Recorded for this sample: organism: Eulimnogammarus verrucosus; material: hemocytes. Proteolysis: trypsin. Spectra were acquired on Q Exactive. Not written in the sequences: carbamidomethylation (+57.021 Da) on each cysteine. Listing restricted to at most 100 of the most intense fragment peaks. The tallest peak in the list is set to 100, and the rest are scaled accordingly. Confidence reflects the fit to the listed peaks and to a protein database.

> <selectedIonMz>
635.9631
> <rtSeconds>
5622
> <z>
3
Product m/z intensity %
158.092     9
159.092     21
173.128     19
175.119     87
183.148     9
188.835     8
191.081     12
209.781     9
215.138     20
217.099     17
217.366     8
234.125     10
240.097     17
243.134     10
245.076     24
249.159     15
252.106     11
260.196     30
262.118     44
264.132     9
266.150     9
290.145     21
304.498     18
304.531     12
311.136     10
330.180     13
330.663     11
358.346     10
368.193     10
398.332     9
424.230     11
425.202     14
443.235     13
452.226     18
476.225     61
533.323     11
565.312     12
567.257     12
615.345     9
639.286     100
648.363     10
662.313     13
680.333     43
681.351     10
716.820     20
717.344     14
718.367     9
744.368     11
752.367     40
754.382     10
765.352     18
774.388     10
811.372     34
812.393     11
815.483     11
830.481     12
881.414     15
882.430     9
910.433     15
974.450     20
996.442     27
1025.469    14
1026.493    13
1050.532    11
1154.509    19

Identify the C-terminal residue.
R, arginine.

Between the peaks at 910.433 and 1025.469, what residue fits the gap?
Spacing 115.036 -> aspartate (D), residue mass 115.027.

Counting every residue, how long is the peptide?
A total of 15 residues.

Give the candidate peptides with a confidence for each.
LSNHMPMVDELYWDR [90%]

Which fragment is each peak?
  639.286 y4+
  175.119 y1+
  476.225 y3+
  752.367 y5+
  811.372 b7+
  996.442 y7+
  245.076 int. DE
  159.092 W immonium
  290.145 y2+
  215.138 int. EL-CO
  173.128 a2+
  1154.509 b10+
  452.226 b4+
  881.414 y6+
  910.433 b8+
  1025.469 b9+
  662.313 y10++
  424.230 a4+
  243.134 int. EL
  882.430 a8+
  158.092 y1-NH3+

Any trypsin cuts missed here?
Zero.

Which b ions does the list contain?
b4, b7, b8, b9 and b10.

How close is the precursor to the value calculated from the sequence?
By calculation the m/z is 635.9589, which means an error of +6.6 ppm.